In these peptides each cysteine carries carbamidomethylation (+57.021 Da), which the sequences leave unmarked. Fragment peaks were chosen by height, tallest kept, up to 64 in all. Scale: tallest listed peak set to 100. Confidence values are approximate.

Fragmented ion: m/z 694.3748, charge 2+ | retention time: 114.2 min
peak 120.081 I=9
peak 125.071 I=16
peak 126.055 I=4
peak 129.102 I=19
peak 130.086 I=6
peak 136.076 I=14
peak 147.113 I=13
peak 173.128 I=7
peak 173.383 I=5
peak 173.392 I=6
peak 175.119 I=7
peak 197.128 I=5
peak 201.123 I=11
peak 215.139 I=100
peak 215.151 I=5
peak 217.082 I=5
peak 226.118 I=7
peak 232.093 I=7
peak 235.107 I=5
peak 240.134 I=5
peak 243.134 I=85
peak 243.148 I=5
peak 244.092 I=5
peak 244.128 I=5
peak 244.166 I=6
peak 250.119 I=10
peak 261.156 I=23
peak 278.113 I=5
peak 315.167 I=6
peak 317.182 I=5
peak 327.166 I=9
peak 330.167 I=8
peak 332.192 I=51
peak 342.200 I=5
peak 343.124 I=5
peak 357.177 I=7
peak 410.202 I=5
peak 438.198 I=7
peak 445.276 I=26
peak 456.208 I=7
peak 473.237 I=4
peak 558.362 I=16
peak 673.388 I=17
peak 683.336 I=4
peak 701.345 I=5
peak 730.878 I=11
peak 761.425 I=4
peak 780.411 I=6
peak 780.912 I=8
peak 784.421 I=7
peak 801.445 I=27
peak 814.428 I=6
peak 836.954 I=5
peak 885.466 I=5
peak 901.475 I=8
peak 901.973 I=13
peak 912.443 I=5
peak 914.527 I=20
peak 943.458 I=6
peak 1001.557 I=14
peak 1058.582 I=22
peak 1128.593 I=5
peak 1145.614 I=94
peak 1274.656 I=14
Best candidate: IESGSLQDLIANK
Reliability: 99%
Modified residues: none
Formula: C59H102N16O22
Calculated monoisotopic mass: 1386.7355 Da
Error: -0.3 ppm
Intensity explained: 73%
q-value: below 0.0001
Peak identities:
peak 120.081 I=9 ?
peak 125.071 I=16 ?
peak 126.055 I=4 ?
peak 129.102 I=19 y1-18
peak 130.086 I=6 y1-17
peak 136.076 I=14 ?
peak 147.113 I=13 y1
peak 173.128 I=7 int(SL-28)
peak 173.383 I=5 ?
peak 173.392 I=6 ?
peak 175.119 I=7 ?
peak 197.128 I=5 ?
peak 201.123 I=11 int(SL)
peak 215.139 I=100 a2
peak 215.151 I=5 ?
peak 217.082 I=5 int(ES)
peak 226.118 I=7 ?
peak 232.093 I=7 int(SGS)
peak 235.107 I=5 ?
peak 240.134 I=5 ?
peak 243.134 I=85 b2
peak 243.148 I=5 ?
peak 244.092 I=5 int(QD)
peak 244.128 I=5 y2-17
peak 244.166 I=6 ?
peak 250.119 I=10 ?
peak 261.156 I=23 y2
peak 278.113 I=5 ?
peak 315.167 I=6 y3-17
peak 317.182 I=5 ?
peak 327.166 I=9 ?
peak 330.167 I=8 b3
peak 332.192 I=51 y3
peak 342.200 I=5 int(DLI)
peak 343.124 I=5 ?
peak 357.177 I=7 int(LQD)
peak 410.202 I=5 ?
peak 438.198 I=7 ?
peak 445.276 I=26 y4
peak 456.208 I=7 b5-18
peak 473.237 I=4 ?
peak 558.362 I=16 y5
peak 673.388 I=17 y6
peak 683.336 I=4 ?
peak 701.345 I=5 ?
peak 730.878 I=11 ?
peak 761.425 I=4 ?
peak 780.411 I=6 ?
peak 780.912 I=8 ?
peak 784.421 I=7 y7-17
peak 801.445 I=27 y7
peak 814.428 I=6 ?
peak 836.954 I=5 ?
peak 885.466 I=5 ?
peak 901.475 I=8 ?
peak 901.973 I=13 ?
peak 912.443 I=5 ?
peak 914.527 I=20 y8
peak 943.458 I=6 ?
peak 1001.557 I=14 y9
peak 1058.582 I=22 y10
peak 1128.593 I=5 y11-17
peak 1145.614 I=94 y11
peak 1274.656 I=14 y12

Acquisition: Sample details: organism: human gut microbiota; material: fecal microbes (stool). Peptides were produced with trypsin as the protease. Run on Orbitrap Fusion, fragmented with HCD.